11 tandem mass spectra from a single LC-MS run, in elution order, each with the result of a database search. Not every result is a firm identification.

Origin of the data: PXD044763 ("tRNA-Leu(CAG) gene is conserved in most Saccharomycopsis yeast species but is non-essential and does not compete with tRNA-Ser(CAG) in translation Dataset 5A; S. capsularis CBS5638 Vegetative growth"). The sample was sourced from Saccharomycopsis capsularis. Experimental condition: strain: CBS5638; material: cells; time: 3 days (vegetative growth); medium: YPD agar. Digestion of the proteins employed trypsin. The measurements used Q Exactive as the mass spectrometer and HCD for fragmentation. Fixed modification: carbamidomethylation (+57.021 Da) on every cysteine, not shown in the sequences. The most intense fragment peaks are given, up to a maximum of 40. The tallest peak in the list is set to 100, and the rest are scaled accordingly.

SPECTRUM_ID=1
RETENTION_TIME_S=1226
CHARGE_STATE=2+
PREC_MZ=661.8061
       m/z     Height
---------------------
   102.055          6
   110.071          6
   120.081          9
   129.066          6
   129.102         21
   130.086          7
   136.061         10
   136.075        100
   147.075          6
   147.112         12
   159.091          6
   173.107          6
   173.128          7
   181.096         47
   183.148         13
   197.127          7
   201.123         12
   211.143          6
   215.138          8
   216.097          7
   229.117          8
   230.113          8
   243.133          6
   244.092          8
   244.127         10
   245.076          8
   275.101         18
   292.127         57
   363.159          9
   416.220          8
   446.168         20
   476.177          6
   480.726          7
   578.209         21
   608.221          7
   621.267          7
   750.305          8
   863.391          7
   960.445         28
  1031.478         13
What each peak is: no assignments
First choice: not identified
Neutral mass: 1321.598 Da

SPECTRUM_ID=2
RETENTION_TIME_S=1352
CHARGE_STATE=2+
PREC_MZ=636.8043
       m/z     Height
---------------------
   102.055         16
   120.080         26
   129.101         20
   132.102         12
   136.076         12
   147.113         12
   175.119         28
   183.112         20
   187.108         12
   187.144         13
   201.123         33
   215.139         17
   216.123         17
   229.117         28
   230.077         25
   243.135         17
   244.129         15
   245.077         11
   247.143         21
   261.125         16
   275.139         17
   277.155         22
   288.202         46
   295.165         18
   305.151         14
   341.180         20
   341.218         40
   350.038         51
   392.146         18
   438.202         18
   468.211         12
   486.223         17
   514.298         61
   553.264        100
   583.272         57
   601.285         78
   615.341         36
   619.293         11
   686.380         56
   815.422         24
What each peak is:
102.055 → E immonium
175.119 → y1
201.123 → a2
229.117 → b2
288.202 → y2
514.298 → y4
615.341 → y5
686.380 → y6
815.422 → y7
First choice: LN[Deamidated]NDEATPELR [secure, 98%]
Chemical formula: C52H85N15O22
Calculated mass: 1271.5994 Da
Matched intensity: 30%
Bond coverage: 7 of 10
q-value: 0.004
Neutral mass: 1271.594 Da
Order not fixed by the main ion series: L1-N2, N3-D4, P8-E9

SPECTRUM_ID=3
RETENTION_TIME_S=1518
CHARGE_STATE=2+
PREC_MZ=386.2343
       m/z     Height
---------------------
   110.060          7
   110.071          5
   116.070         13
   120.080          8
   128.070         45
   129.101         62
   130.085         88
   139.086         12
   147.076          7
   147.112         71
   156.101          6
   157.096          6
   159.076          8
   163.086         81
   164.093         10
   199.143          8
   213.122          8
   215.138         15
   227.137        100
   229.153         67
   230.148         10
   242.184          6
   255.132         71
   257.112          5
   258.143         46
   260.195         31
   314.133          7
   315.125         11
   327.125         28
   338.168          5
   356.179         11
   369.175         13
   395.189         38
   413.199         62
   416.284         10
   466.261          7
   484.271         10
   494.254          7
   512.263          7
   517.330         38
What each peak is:
129.101 → y1-18
130.085 → y1-17
147.112 → y1
157.096 → internal-GV
159.076 → internal-TG
227.137 → a2
242.184 → y2-18
255.132 → b2
258.143 → internal-TGV
260.195 → y2
338.168 → b3-18
356.179 → b3
395.189 → b4-18
413.199 → b4
416.284 → y4
484.271 → a5
494.254 → b5-18
512.263 → b5
517.330 → y5
First choice: [Delta:H(2)C(2)]-VETGVIK [probable, 90%]
Calculated mass: 770.4538 Da
Matched intensity: 65%
Bond coverage: 5 of 6
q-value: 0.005
Neutral mass: 770.454 Da
Order not fixed by the main ion series: V1-E2

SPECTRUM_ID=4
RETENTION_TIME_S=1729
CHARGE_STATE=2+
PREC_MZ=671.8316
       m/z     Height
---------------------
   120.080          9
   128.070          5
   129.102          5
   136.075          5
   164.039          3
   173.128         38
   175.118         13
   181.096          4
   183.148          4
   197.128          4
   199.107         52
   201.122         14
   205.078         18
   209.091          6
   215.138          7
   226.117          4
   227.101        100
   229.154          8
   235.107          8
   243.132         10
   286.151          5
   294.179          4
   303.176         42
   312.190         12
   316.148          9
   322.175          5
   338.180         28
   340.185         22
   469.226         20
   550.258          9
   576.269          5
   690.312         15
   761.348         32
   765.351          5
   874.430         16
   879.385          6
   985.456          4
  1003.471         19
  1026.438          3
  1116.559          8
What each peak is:
128.070 → a1
175.118 → y1
199.107 → a2
209.091 → b2-18
215.138 → internal-IE-28
227.101 → b2
243.132 → internal-IE
286.151 → y2-17
303.176 → y2
312.190 → a3
322.175 → b3-18
340.185 → b3
469.226 → b4
576.269 → y5
690.312 → y6
761.348 → y7
874.430 → y8
985.456 → y9-18
1003.471 → y9
1116.559 → y10
First choice: [Delta:H(2)C(2)]-EAIEIANSADQR [probable, 85%]
Calculated mass: 1341.6525 Da
Matched intensity: 68%
Bond coverage: 8 of 11
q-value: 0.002
Neutral mass: 1341.649 Da
Order not fixed by the main ion series: E1-A2, S8-D10

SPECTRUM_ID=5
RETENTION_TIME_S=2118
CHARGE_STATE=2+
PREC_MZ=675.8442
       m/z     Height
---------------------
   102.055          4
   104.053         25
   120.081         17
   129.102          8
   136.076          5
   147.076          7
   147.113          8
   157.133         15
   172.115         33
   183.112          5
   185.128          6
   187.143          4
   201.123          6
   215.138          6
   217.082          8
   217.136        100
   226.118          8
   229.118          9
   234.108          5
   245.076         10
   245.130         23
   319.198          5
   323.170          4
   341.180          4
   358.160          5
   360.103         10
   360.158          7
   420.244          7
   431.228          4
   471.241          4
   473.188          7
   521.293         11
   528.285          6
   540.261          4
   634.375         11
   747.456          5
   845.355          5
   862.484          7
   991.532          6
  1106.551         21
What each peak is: no assignments
First choice: none found
Neutral mass: 1349.674 Da

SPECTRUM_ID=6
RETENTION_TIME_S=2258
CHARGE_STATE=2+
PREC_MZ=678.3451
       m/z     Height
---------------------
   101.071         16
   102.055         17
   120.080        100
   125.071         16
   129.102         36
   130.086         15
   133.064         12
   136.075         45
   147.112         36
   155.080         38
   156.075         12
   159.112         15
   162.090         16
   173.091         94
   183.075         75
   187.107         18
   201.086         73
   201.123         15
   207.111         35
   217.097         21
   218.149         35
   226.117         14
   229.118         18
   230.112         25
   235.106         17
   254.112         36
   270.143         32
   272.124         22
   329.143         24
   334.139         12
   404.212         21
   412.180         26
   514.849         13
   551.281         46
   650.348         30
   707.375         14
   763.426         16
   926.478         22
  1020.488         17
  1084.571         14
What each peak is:
102.055 → E immonium
120.080 → F immonium
129.102 → y1-18
130.086 → y1-17
136.075 → Y immonium
147.112 → y1
173.091 → internal-EA-28
183.075 → internal-EA-18
201.086 → internal-EA
201.123 → y2-17
218.149 → y2
254.112 → b3-18
272.124 → b3
329.143 → b4
334.139 → internal-FGE
404.212 → y4
412.180 → b5-18
551.281 → y5
650.348 → y6
763.426 → y7
1084.571 → y10
First choice: [Delta:H(2)C(2)]-SASGTYIVFGEAK [favoured, 75%] / [Delta:H(2)C(2)]-SSAGTYIVFGEAK [outside chance, 15%]
Neutral mass: 1354.676 Da

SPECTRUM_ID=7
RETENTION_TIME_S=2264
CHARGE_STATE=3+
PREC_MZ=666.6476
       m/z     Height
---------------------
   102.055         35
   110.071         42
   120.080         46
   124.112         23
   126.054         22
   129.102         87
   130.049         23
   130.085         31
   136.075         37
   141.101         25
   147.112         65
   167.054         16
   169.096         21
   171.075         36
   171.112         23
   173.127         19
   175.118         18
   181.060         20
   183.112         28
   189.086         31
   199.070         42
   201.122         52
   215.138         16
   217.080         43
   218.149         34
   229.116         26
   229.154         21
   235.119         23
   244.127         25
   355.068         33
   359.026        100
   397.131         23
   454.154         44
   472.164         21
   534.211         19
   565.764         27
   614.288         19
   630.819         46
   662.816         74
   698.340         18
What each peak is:
102.055 → a1
110.071 → H immonium
129.102 → y1-18
130.085 → y1-17
147.112 → y1
189.086 → a2
199.070 → b2-18
217.080 → b2
244.127 → y2-18
472.164 → b5-18
565.764 → y9(2+)
614.288 → y10(2+)
630.819 → y11-64(2+)
662.816 → y11(2+)
698.340 → y12(2+)
First choice: Q[Deamidated]SDTGLAPPHLWDVM[Oxidation]ADK [favoured, 70%] / QSDTGLAPPHLWDVM[Oxidation]ADK via the M+1 peak [outside chance, 15%]
Neutral mass: 1996.921 Da

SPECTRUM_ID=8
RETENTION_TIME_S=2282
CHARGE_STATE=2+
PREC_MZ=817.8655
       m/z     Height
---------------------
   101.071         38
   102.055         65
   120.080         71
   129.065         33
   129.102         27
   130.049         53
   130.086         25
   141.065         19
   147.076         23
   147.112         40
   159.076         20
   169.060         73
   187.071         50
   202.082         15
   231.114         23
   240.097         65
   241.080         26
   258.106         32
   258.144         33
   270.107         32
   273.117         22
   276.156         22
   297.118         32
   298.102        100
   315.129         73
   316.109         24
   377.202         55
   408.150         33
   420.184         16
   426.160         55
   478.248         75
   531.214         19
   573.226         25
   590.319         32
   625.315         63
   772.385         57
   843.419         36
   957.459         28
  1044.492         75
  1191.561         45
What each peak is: no assignments
First choice: no reliable match
Neutral mass: 1633.716 Da

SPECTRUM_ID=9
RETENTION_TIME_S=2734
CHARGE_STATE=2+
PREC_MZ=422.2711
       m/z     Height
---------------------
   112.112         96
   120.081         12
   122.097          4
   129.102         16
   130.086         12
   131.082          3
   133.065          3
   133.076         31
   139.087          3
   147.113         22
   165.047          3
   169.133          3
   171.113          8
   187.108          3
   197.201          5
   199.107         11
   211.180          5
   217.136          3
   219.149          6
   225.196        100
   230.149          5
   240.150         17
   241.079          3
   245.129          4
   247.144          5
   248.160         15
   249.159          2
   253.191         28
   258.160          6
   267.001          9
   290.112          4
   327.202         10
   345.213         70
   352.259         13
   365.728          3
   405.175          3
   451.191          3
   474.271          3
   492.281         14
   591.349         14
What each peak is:
112.112 → a1
120.081 → F immonium
129.102 → y1-18
130.086 → y1-17
147.113 → y1
171.113 → internal-PT-28
199.107 → internal-PT
217.136 → internal-FP-28
219.149 → internal-VF-28
225.196 → a2
230.149 → y2-18
245.129 → internal-FP
247.144 → internal-VF
248.160 → y2
253.191 → b2
327.202 → y3-18
345.213 → y3
352.259 → b3
474.271 → y4-18
492.281 → y4
591.349 → y5
First choice: [Delta:H(2)C(2)]-LIVFPTK [probable, 85%]
Calculated mass: 842.5266 Da
Matched intensity: 81%
Bond coverage: 5 of 6
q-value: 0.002
Neutral mass: 842.528 Da
Order not fixed by the main ion series: L1-I2

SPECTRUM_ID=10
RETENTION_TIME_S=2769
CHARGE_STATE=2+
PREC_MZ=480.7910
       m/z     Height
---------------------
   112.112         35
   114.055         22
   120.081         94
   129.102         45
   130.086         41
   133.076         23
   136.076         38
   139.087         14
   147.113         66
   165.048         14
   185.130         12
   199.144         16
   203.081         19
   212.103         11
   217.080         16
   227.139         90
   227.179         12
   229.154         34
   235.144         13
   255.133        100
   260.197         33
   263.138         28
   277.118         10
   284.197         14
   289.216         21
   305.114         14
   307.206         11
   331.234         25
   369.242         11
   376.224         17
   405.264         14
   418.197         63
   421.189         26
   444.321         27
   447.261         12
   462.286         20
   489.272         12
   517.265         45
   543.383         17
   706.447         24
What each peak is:
112.112 → a1
129.102 → y1-18
130.086 → y1-17
136.076 → Y immonium
147.113 → y1
185.130 → internal-LA
227.139 → a2
235.144 → internal-YV-28
255.133 → b2
260.197 → y2
263.138 → internal-YV
284.197 → internal-VLA
331.234 → y3
376.224 → internal-YVL
418.197 → b3
444.321 → y4
447.261 → internal-YVLA
489.272 → a4
517.265 → b4
543.383 → y5
706.447 → y6
First choice: [Delta:H(2)C(2)]-LDYVLALK [probable, 90%]
Calculated mass: 959.5692 Da
Matched intensity: 65%
Bond coverage: 6 of 7
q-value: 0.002
Neutral mass: 959.567 Da
Order not fixed by the main ion series: L1-D2

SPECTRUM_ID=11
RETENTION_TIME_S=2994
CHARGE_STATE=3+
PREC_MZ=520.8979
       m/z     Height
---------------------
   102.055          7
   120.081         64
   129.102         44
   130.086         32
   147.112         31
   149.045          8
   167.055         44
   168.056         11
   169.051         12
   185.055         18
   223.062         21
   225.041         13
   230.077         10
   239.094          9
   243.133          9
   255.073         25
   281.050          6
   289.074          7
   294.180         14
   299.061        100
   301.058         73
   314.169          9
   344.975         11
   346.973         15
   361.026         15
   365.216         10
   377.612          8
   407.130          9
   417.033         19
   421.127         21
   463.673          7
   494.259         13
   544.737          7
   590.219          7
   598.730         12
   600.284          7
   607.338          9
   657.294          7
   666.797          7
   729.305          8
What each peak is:
102.055 → E immonium
120.081 → F immonium
129.102 → y1-18
130.086 → y1-17
147.112 → y1
230.077 → b2
294.180 → y2
314.169 → internal-IEA
365.216 → y3
494.259 → y4
600.284 → y10-17(2+)
607.338 → y5
First choice: DNDSELEIIEAFK with a potassium ion in place of a proton (+37.956 Da) (unlocalised) [probable, 90%]
Neutral mass: 1559.672 Da